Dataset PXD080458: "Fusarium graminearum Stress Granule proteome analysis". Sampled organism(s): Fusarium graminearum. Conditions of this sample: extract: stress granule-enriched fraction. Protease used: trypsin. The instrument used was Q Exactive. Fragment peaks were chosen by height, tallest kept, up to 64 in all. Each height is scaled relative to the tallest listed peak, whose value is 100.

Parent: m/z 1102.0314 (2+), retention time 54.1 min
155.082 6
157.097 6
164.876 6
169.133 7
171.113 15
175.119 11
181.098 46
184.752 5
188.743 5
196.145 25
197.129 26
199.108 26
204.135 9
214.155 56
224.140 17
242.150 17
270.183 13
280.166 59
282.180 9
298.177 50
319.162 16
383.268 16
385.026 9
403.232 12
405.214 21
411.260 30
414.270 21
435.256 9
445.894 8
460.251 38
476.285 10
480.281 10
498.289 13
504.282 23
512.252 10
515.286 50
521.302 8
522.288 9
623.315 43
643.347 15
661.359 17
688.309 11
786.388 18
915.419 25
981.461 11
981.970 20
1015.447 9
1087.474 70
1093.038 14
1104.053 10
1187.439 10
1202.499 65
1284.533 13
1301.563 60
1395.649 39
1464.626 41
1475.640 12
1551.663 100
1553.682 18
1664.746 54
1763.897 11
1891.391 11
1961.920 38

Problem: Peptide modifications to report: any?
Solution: No reportable modification.

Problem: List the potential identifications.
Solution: QIPTVLSYVDGDEYYGGQAK
Confidence: 99%

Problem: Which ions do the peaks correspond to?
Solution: y4 403.232 | y5 460.251 | y6 623.315 | y7 786.388 | y8 915.419 | y10 1087.474 | y11 1202.499 | y12 1301.563 | y13 1464.626 | y14 1551.663 | y15 1664.746 | y18 1961.920 | y18(2+) 981.461 | b2 242.150 | y12-17 1284.533 | b2-18 224.140 | b5-18 521.302 | b5-17 522.288 | a2 214.155 | precursor-18(2+) 1093.038 | int(PT-28) 171.113 | int(PT-18) 181.098 | int(PT) 199.108 | int(PTV-18) 280.166 | int(PTV) 298.177 | int(IPTV) 411.260 | int(PTVLS) 498.289 | int(PTVLSY) 661.359 | y18(2+) 13C 981.970

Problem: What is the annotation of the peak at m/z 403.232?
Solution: What appears at m/z 403.232 is y4, namely the last 4 residues (GQAK), charge 1+.